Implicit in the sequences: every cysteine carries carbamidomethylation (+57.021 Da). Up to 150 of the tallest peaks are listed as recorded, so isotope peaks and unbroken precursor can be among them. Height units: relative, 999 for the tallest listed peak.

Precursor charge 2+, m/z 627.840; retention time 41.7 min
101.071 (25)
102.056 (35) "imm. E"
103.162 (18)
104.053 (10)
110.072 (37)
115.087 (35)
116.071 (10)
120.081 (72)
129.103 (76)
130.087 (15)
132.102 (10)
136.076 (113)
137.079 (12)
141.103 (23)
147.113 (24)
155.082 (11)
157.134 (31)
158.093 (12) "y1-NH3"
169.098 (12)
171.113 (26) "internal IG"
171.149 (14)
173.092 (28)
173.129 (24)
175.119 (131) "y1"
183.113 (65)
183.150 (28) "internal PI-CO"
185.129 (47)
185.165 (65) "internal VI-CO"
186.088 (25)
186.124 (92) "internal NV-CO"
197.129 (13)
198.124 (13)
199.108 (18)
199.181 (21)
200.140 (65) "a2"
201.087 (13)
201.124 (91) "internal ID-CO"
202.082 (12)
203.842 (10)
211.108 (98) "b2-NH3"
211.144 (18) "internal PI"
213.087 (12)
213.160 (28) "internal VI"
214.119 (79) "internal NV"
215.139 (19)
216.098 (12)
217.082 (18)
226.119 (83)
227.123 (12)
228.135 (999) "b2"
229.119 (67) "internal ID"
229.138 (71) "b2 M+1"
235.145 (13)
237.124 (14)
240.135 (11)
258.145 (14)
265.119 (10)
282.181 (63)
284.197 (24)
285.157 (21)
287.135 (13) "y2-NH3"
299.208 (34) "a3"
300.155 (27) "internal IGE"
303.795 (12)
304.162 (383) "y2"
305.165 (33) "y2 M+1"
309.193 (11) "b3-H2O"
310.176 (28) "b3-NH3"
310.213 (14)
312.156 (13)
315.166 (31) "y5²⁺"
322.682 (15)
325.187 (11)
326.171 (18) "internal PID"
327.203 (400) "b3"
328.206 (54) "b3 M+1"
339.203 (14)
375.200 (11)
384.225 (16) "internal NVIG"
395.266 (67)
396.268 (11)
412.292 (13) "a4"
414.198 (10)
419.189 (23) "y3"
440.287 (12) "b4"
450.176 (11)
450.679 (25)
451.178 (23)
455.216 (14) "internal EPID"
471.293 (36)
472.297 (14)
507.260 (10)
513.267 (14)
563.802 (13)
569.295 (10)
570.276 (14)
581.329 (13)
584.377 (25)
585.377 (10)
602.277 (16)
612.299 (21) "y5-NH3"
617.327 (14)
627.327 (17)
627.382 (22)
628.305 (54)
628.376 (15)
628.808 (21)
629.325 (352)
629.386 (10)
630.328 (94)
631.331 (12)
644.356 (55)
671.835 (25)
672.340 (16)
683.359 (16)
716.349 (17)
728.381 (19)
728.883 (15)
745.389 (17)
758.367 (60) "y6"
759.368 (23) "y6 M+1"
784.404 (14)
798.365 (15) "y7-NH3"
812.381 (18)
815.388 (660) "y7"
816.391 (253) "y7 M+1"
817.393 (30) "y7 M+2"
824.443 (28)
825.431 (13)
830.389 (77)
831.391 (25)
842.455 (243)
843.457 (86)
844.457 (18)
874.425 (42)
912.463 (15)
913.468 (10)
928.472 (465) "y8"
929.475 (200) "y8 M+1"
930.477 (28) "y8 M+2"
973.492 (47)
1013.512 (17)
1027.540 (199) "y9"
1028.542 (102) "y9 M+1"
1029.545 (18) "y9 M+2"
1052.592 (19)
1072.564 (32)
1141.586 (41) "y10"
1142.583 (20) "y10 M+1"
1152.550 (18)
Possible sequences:
* INVIGEPIDER (high)
Modifications: none
Chemical formula: C54H91N15O19
Share of listed intensity explained: 63%
Bonds covered: 9 of 10
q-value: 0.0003
From protein: ATP synthase subunit beta (LOC116305101, A0A6P8IV21)
Position in protein: 173-183
Neutral mass: 1253.665 Da
Specificity: one end was not made by the enzyme
Residues the ladder does not order: P7-I8

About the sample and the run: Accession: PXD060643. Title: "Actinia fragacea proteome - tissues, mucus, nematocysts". The sample derives from Actinia fragacea. Sample conditions: extract: SDT buffer protein extract, trypsin digest. Enzymatic digestion was performed using trypsin. Acquisition details: instrument Q Exactive HF, fragmentation HCD.